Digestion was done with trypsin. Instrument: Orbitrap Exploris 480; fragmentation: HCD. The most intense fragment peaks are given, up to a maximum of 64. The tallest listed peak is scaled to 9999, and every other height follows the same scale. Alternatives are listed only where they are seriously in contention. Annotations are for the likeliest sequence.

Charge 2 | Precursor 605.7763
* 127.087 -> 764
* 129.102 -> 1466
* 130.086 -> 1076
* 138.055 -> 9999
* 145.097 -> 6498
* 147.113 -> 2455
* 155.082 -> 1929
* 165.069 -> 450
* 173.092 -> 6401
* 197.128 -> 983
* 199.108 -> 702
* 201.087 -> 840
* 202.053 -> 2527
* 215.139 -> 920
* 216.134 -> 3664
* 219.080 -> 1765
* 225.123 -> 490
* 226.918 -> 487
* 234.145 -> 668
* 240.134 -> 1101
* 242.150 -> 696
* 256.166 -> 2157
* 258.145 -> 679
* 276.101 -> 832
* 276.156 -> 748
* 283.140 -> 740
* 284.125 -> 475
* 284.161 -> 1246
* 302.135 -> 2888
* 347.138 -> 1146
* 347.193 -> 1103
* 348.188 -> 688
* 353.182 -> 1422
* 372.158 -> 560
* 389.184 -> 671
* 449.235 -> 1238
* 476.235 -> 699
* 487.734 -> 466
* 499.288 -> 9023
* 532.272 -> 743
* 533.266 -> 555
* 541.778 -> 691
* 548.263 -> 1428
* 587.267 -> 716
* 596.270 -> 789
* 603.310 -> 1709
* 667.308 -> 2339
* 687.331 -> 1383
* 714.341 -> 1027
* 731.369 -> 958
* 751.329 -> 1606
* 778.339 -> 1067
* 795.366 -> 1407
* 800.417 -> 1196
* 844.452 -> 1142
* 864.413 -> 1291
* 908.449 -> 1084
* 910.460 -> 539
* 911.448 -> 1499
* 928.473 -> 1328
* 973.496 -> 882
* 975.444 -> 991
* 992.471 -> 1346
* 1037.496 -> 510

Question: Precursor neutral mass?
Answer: 1209.538 Da, i.e. (m/z − 1.00728) × 2.

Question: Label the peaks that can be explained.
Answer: 129.102: y1-H2O, 130.086: y1-NH3, 147.113: y1, 155.082: b2-CH4SO, 219.080: b2, 258.145: y2-H2O, 276.156: y2, 283.140: b3-CH4SO, 347.138: b3, 347.193: y3, 476.235: y4, 487.734: y8-H2O++, 587.267: y5-NH3, 687.331: y6-CH4SO, 751.329: y6, 800.417: y7-CH4SO, 864.413: y7, 928.473: y8-CH4SO, 975.444: y8-NH3, 992.471: y8

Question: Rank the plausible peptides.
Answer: AM(ox)QLM(ox)QEAEK
Chance of being right: 0.99

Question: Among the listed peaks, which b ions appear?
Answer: b2 and b3.

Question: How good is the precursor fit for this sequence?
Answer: m/z (calc) = 605.7758; error = +0.9 ppm.

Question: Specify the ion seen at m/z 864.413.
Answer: m/z 864.413 is assigned as y7, that is, the last 7 residues (LMQEAEK), charge 1+.

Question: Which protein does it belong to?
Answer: SNAP-type protein (Q25391), residues 8 to 17.